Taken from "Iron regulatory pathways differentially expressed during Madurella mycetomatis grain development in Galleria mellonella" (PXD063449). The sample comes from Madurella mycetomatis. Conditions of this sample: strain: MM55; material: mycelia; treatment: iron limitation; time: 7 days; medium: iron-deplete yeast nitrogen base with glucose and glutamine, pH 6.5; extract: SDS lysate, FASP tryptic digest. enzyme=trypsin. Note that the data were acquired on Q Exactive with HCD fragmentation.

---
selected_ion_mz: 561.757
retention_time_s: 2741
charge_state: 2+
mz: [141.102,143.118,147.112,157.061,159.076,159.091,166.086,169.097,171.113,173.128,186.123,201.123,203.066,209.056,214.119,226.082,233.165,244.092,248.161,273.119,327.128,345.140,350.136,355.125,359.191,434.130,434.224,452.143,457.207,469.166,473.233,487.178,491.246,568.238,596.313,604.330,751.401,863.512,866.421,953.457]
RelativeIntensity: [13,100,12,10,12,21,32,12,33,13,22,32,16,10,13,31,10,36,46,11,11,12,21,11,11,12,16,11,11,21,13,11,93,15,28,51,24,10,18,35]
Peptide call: ENENVSANVF
Assignment confidence: more likely than not
Identified fragments:
244.092 → b2
166.086 → y1
226.082 → b2-H2O
469.166 → b4-H2O
568.238 → b5-H2O
345.140 → a3
355.125 → b3-H2O
487.178 → b4